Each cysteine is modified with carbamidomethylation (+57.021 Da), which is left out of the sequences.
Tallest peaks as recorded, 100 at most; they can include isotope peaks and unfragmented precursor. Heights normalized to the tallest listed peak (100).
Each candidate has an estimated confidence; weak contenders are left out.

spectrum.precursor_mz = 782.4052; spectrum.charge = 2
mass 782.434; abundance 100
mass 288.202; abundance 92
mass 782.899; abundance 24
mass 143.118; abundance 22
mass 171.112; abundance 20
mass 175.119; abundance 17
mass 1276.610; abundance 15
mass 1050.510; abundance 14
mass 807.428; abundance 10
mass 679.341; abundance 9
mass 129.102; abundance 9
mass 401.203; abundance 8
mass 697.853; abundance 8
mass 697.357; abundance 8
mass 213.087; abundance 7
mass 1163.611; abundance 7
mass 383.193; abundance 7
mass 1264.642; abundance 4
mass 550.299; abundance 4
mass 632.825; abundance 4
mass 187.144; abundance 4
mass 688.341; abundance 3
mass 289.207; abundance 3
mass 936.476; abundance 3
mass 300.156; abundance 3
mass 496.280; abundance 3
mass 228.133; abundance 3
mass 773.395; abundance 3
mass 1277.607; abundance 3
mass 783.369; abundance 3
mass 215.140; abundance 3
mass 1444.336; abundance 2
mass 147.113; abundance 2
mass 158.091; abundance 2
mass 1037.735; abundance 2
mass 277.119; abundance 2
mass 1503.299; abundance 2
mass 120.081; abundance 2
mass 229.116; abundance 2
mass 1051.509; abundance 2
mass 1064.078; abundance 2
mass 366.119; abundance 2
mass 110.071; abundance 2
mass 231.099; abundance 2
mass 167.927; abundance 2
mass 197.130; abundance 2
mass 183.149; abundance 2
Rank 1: AVETLNEKEFDLR (confidence 99%)
Modifications: none
Chemical formula: C68H110N18O24
Mass error: +1.2 ppm
Intensity explained: 66%
Cleavages seen: 10 of 12
Matched peaks: y2 (288.202), a2 (143.118), b2 (171.112), y1 (175.119), b11 (1276.610), y8 (1050.510), y6 (807.428), y5 (679.341), b4 (401.203), y11++ isotope (697.853), y11++ (697.357), ET-H2O internal (213.087), y9 (1163.611), b4-H2O (383.193), y10 (1264.642), y4 (550.299), y10++ (632.825), TL-CO internal (187.144), y11-H2O++ (688.341), y2 isotope (289.207), y7 (936.476), b3 (300.156), b5-H2O (496.280), LN internal (228.133), p-H2O++ (773.395), b11 isotope (1277.607), TL internal (215.140), y1-NH3 (158.091), EF internal (277.119), imm(F) (120.081), VE internal (229.116), y8 isotope (1051.509), ET internal (231.099), TL-H2O internal (197.130)

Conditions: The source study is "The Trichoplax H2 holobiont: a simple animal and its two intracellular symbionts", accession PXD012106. The sample derives from Trichoplax sp. H2. The sample: material: whole animals. Digestion enzyme: trypsin. These are HCD spectra acquired on Q Exactive.